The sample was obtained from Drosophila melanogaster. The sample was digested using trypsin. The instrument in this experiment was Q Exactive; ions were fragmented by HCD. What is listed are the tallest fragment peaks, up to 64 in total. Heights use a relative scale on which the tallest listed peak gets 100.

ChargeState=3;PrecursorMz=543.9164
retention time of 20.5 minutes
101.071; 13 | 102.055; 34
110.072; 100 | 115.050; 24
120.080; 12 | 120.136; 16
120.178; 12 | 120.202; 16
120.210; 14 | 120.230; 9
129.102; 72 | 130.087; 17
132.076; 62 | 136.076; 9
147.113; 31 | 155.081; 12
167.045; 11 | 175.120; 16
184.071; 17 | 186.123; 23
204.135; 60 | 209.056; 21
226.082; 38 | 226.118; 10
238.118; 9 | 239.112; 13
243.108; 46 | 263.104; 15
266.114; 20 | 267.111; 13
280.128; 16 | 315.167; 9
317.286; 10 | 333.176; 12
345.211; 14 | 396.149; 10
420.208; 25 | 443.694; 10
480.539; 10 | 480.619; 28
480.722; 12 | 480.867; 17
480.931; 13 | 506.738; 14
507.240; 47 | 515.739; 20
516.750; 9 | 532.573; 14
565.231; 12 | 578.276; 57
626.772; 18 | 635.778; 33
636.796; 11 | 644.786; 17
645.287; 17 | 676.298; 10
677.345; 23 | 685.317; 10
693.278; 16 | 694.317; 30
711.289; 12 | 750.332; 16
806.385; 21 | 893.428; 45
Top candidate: NQVEEHSEVASSEGK
Assignment confidence: confident, 99%
Monoisotopic mass: 1628.7278 Da; Mass error: -0.3 ppm; Share of listed intensity explained: 59%; Backbone bonds with an ion: 12 of 14; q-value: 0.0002; Taxon: Drosophila melanogaster; Order not shown by the fragments: N1-Q2
Fragment annotation: 101.071: imm Q | 102.055: imm E | 110.072: imm H | 129.102: y(1)-H2O+ | 130.087: y(1)-NH3+ | 147.113: y(1)+ | 186.123: y(2)-H2O+ | 204.135: y(2)+ | 226.082: b(2)-NH3+ | 243.108: b(2)+ | 315.167: y(3)-H2O+ | 333.176: y(3)+ | 396.149: EEH internal | 420.208: y(4)+ | 506.738: y(10)-H2O++ | 507.240: y(5)+ | 515.739: y(10)++ | 578.276: y(6)+ | 635.778: y(12)-H2O++ | 644.786: y(12)++ | 645.287: y(12)++ isotope | 677.345: y(7)+ | 685.317: y(13)-H2O++ | 694.317: y(13)++ | 806.385: y(8)+ | 893.428: y(9)+